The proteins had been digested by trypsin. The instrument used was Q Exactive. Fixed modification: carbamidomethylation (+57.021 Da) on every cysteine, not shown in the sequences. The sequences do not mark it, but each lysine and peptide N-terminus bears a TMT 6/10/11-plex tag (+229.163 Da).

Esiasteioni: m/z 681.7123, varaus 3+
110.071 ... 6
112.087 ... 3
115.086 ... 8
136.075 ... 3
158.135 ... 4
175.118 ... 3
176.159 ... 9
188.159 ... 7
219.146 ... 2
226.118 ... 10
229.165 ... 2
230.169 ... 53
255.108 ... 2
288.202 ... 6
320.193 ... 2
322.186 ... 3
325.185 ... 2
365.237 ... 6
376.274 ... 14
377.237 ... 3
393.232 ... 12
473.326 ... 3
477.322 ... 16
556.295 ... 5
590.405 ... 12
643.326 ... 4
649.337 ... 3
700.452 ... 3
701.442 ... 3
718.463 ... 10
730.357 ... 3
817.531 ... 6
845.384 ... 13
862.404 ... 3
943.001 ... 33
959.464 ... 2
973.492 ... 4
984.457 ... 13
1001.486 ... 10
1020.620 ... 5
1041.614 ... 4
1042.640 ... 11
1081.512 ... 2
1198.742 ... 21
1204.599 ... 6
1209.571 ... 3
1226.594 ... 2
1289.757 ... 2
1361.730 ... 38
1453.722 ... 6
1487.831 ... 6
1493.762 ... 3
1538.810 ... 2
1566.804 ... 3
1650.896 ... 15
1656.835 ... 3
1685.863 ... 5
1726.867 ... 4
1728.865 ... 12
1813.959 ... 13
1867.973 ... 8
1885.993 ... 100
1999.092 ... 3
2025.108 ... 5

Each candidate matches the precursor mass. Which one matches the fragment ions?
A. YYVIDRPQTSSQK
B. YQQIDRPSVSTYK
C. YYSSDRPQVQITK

Candidate C.

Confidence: confident
Assigned peaks: 376.274 -> y1 +K; 477.322 -> y2 +T; 590.405 -> y3 +I; 718.463 -> y4 +Q; 817.531 -> y5 +V; 1042.640 -> y7 +PQ; 1198.742 -> y8 +R; 1487.831 -> y11 +SSD; 1650.896 -> y12 +Y; 393.232 -> b1 +Y; 556.295 -> b2 +Y; 643.326 -> b3 +S; 730.357 -> b4 +S; 845.384 -> b5 +D; 1001.486 -> b6 +R; 1226.594 -> b8 +PQ; 1453.722 -> b10 +VQ; 1566.804 -> b11 +I; 700.452 -> y4-H2O; 701.442 -> y4-NH3; 984.457 -> b6-NH3; 1081.512 -> b7-NH3; 1209.571 -> b8-NH3; 365.237 -> a1; 973.492 -> a6; 1538.810 -> a11; 325.185 -> int(PQV); 112.087 -> imm. R-NH3; 136.075 -> imm. Y; 230.169 -> cleaved tag